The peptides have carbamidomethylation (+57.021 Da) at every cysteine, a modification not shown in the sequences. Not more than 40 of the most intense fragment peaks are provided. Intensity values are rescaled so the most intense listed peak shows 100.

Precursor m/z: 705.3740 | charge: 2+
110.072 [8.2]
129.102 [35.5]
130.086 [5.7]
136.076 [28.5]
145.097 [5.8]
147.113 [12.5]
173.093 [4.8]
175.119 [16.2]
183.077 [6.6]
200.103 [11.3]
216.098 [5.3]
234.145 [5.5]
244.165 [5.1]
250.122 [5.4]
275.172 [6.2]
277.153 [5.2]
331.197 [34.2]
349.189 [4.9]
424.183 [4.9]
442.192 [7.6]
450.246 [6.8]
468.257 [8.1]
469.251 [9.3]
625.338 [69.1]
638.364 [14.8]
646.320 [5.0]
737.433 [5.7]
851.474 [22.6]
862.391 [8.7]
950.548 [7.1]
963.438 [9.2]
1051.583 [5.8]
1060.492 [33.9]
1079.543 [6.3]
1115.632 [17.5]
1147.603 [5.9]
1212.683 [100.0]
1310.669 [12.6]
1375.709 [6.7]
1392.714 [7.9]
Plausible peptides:
1) VN[Deamidated]GSTVNVGIHPSK - 98%
Mods: deamidation on N2
Molecular formula: C60H100N18O21
Mass error: +1.7 ppm
Intensity explained: 34%
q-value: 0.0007
Protein's organism: Brachypodium distachyon
Precursor neutral mass: 1408.733 Da
Residues whose order the peaks leave open: N2-S4, G9-I10
Fragment annotation: {"110.07": "imm(H)", "129.10": "y1-H2O", "130.09": "y1-NH3", "147.11": "y1", "234.15": "y2", "331.20": "y3", "442.19": "b5-H2O", "450.25": "y4-H2O", "468.26": "y4", "638.36": "y6", "737.43": "y7", "851.47": "y8", "950.55": "y9", "1051.58": "y10", "1079.54": "b11", "1310.67": "y13"}

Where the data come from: The sample derives from Brachypodium distachyon. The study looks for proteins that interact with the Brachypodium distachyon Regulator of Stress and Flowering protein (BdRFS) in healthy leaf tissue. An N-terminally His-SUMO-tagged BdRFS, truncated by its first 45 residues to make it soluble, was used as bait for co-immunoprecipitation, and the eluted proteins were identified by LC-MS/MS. Experimental condition: material: leaf; health: healthy; extract: co-immunoprecipitation eluate, in-gel trypsin digest. Enzyme used for proteolysis: trypsin. Spectra from Q Exactive HF. The software merged each recognised isotope cluster into one peak at charge 1.